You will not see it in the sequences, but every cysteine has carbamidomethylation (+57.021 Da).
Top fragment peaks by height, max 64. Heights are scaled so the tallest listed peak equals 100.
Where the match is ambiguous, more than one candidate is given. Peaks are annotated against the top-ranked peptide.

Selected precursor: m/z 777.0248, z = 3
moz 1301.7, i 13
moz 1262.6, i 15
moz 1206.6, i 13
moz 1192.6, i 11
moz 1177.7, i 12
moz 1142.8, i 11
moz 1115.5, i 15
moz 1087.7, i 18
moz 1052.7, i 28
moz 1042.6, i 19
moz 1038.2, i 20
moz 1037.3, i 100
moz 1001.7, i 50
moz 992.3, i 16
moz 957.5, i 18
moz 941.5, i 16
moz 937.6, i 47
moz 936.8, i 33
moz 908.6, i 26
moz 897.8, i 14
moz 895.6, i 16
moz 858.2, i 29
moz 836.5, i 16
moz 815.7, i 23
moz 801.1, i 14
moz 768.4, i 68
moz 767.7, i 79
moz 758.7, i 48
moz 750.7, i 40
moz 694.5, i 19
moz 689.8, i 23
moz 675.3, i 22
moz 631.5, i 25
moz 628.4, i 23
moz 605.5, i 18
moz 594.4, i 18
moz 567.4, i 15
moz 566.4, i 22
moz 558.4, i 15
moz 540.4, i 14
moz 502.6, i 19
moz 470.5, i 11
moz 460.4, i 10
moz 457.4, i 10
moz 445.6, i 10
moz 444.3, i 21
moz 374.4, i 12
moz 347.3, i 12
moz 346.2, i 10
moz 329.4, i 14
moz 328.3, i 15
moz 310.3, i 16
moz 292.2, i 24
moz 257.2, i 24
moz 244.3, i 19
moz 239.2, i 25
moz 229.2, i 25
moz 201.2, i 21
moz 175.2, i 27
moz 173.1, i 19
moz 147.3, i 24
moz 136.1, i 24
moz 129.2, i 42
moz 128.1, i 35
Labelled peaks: 147.3: y1 +K, 374.4: y3 +VK, 1115.5: y10, 558.4: y10^2, 1301.7: y11 +W, 815.7: y15^2, 908.6: y17^2 +GE, 936.8: y18^2 +G, 1001.7: y19^2 +E, 1037.3: y20^2 +A, 1087.7: y21^2 +T, 257.2: b2 +(+42.01)-LT, 328.3: b3 +A, 457.4: b4 +E, 239.2: b2-18, 310.3: b3-18, 128.1: a1, 129.2: y1-18 or b2^2, 229.2: a2 or b4^2
Proposed sequence: (+42.01)-LTAEGGETGAVWDDGSHDDVKK
Probability: 0.80
Alternatives: none
Neutral mass: 2328.053 Da

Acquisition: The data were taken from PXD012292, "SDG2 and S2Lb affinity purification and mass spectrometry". organism=Arabidopsis thaliana. Affinity purification-mass spectrometry was used to identify proteins interacting with the Arabidopsis histone H3K4 methyltransferase SDG2 and the COMPASS-like subunit S2Lb. Immunoprecipitates from myc-SDG2 and S2Lb-GFP expressing seedlings were compared with wild-type seedling controls across biological replicates. Sample conditions: material: seedlings; time: 10 days old. The enzyme used for digestion was trypsin. Instrument: Orbitrap Fusion. Fragment tolerance: 0.5 m/z.